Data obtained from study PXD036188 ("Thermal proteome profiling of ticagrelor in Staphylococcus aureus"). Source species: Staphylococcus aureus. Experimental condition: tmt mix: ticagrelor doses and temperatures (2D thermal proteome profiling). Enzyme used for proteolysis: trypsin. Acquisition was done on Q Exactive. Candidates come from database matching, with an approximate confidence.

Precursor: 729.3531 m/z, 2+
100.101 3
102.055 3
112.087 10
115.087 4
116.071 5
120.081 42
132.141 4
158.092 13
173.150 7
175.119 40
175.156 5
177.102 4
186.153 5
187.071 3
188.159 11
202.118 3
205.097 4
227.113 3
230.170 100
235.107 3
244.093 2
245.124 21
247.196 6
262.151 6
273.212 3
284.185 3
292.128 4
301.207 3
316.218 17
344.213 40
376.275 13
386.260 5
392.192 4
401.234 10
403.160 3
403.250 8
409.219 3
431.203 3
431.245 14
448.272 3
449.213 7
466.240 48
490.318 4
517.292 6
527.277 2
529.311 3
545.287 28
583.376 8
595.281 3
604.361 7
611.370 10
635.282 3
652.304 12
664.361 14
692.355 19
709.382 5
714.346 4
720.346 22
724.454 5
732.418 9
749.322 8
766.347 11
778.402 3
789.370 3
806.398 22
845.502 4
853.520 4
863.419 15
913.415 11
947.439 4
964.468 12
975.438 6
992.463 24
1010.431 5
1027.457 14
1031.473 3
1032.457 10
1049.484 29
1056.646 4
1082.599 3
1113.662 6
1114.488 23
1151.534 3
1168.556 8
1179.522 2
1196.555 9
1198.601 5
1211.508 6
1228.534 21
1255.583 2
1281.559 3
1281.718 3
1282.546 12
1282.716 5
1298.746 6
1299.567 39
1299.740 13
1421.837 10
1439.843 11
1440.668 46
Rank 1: [TMT6plex]-NSNFNGEGFSR
Certainty: 99%
Mods: a TMT 6/10/11-plex tag on the N-terminus
Explained intensity: 67%
Bonds covered: 10 of 10
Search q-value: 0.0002
Protein's organism: Staphylococcus aureus
Neutral mass: 1456.692 Da
Fragment ions: whole tag 230.170 | y4 466.240 | imm(F) 120.081 | y1 175.119 | b1 344.213 | b8 1049.484 | b3 545.287 | b7 992.463 | y10 1114.488 | b5 806.398 | precursor-H2O++ 720.346 | y2-NH3 245.124 | b4 692.355 | a1 316.218 | b6 863.419 | b2 431.245 | a4 664.361 | y9 1027.457 | y1-NH3 158.092 | a7 964.468 | y6 652.304 | y7 766.347 | y8 913.415 | imm(R-NH3) 112.087 | b8-NH3 1032.457 | b9 1196.555 | y7-NH3 749.322 | a2 403.250 | a9 1168.556 | y4-NH3 449.213 | b7-NH3 975.438 | a3 517.292 | y2 262.151 | y9-NH3 1010.431 | y3-NH3 392.192 | int(GF-CO) 177.102 | int(GFS) 292.128 | int(GF) 205.097 | int(GE) 187.071 | a5 778.402 | imm(E) 102.055 | b5-NH3 789.370 | y6-NH3 635.282 | int(FS) 235.107 | y5 595.281 | b8-H2O 1031.473 | y3 409.219 | b9-NH3 1179.522 | int(GEG) 244.093 | b3-H2O 527.277